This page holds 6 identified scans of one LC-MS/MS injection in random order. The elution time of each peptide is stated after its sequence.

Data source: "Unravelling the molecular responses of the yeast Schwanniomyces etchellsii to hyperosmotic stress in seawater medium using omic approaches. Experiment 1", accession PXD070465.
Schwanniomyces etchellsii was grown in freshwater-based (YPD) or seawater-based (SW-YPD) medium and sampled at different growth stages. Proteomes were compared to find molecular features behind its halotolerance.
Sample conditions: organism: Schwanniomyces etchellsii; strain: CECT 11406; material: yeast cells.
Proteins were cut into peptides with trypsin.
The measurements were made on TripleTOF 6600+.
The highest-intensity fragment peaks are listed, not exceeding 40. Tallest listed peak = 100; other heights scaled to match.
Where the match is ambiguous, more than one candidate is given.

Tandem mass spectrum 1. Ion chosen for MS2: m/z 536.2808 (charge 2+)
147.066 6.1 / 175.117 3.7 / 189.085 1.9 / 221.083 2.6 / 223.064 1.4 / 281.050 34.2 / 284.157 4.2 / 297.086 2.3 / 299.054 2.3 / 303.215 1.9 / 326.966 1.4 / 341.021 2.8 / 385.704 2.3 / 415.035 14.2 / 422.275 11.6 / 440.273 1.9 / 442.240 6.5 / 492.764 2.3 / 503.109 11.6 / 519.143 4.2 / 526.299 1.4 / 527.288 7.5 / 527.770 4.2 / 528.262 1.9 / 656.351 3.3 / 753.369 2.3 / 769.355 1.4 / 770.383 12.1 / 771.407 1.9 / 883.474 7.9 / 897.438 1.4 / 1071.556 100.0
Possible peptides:
- STINESHKR (99%)
Annotated peaks: 175.117: y1 | 189.085: b2 | 284.157: b3-H2O | 303.215: y2 | 385.704: y6²⁺ | 440.273: y3 | 442.240: y7²⁺ | 492.764: y8²⁺ | 527.770: p-NH3²⁺ | 656.351: y5 | 753.369: y6-NH3 | 769.355: b7 | 770.383: y6 | 883.474: y7 | 897.438: b8 | 1071.556: p
Eluted at 3.3 min

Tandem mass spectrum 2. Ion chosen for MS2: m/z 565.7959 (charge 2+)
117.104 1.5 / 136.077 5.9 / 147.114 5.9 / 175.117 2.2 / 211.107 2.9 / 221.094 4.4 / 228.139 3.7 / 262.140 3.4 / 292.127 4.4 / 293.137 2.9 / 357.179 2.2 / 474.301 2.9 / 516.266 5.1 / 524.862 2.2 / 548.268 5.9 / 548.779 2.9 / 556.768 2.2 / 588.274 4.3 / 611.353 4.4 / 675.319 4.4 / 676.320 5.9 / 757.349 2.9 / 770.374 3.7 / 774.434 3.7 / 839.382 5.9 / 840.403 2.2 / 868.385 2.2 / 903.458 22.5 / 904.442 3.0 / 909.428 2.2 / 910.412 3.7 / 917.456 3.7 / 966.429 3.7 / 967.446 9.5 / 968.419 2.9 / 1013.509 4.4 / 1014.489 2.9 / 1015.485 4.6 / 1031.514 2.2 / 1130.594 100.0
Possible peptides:
- VQEYHIVDK (99%)
Annotated peaks: 136.077: imm. Y | 147.114: y1 | 211.107: b2-NH3 | 262.140: y2 | 357.179: b3 | 474.301: y4 | 516.266: y8²⁺ | 611.353: y5 | 770.374: b6 | 903.458: y7 | 967.446: b8-NH3 | 1013.509: y8-H2O | 1014.489: y8-NH3 | 1031.514: y8 | 1130.594: p
Eluted at 8.6 min

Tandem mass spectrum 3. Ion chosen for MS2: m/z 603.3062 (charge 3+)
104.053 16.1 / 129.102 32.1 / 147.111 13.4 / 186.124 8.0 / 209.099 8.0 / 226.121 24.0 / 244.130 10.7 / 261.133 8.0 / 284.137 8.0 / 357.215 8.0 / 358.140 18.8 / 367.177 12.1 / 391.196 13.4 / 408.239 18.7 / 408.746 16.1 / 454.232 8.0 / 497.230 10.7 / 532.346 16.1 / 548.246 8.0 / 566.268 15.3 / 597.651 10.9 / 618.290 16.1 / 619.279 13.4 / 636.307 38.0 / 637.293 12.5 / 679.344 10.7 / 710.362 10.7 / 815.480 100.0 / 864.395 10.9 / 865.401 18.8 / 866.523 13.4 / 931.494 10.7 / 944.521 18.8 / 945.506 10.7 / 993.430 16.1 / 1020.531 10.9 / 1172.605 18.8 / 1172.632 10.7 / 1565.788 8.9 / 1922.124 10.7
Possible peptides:
- DKFSSAPMEPWTVGKK (99%)
Annotated peaks: 104.053: imm. M | 129.102: y1-H2O | 147.111: y1 | 186.124: GK internal | 226.121: b2-H2O | 244.130: b2 | 284.137: PW internal | 358.140: PME internal | 367.177: b7²⁺ | 391.196: b3 | 408.239: y7²⁺ | 497.230: b9²⁺ | 532.346: y5 | 618.290: b6-H2O | 619.279: b6-NH3 | 636.307: b6 | 815.480: y7 | 864.395: b8 | 944.521: y8 | 993.430: b9 | 1172.605: y10
Eluted at 17.8 min

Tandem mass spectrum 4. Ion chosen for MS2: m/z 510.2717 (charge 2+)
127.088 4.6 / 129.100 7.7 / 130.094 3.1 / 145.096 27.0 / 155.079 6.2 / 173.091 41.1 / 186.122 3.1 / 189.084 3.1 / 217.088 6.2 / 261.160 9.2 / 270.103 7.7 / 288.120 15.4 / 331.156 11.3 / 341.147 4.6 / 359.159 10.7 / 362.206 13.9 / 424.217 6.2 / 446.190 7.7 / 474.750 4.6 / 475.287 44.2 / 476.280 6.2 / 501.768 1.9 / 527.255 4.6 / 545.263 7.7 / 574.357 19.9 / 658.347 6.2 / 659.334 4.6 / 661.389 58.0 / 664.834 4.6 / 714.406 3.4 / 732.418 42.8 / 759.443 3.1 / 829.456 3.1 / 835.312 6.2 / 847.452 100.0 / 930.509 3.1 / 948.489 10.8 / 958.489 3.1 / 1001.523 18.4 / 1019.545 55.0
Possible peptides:
- ATDASVLTNK (99%)
Annotated peaks: 145.096: a2 | 155.079: b2-H2O | 173.091: b2 | 261.160: y2 | 288.120: b3 | 341.147: b4-H2O | 359.159: b4 | 362.206: y3 | 446.190: b5 | 474.750: y9²⁺ | 475.287: y4 | 501.768: p-NH3²⁺ | 527.255: b6-H2O | 545.263: b6 | 574.357: y5 | 658.347: b7 | 661.389: y6 | 714.406: y7-H2O | 732.418: y7 | 829.456: y8-H2O | 847.452: y8 | 948.489: y9 | 1019.545: p
Eluted at 8.4 min

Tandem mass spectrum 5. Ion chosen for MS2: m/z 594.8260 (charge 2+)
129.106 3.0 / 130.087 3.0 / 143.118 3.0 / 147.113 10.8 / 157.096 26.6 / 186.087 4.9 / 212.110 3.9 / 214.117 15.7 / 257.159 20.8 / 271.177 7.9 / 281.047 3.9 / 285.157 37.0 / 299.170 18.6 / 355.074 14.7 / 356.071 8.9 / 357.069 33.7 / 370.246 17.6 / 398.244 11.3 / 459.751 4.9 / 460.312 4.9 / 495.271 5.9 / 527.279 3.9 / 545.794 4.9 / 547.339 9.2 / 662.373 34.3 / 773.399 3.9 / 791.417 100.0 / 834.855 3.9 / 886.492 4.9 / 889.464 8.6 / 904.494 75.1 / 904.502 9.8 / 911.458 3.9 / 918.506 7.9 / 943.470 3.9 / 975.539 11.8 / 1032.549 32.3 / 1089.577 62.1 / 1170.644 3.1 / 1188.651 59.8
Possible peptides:
- VGGAIEDSSLIK (99%)
Annotated peaks: 130.087: y1-NH3 | 147.113: y1 | 157.096: b2 | 186.087: GGA internal | 214.117: b3 | 257.159: a4 | 285.157: b4 | 299.170: GGAI internal | 370.246: a5 | 398.244: b5 | 460.312: y4 | 527.279: b6 | 547.339: y5 | 662.373: y6 | 773.399: y7-H2O | 791.417: y7 | 886.492: y8-H2O | 904.502: y8 | 911.458: b10-H2O | 975.539: y9 | 1032.549: y10 | 1089.577: y11 | 1188.651: p
Eluted at 16.8 min

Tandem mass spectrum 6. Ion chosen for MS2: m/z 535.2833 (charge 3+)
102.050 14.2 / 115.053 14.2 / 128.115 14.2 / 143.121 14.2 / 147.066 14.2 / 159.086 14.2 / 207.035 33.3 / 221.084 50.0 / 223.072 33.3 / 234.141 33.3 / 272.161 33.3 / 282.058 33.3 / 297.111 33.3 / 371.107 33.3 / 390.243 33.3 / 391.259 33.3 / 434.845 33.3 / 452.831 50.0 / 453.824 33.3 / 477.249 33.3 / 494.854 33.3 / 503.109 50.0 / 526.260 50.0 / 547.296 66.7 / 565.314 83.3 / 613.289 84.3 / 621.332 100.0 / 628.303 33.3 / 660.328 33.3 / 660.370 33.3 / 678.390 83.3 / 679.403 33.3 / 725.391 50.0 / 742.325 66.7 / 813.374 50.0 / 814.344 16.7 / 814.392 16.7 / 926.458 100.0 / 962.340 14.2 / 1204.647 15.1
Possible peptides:
- LHQSVILAESEYSK (99%)
Annotated peaks: 234.141: y2 | 526.260: y4 | 547.296: b5-H2O | 565.314: b5 | 613.289: y5 | 660.370: b6-H2O | 678.390: b6 | 742.325: y6 | 813.374: y7 | 926.458: y8
Eluted at 14.8 min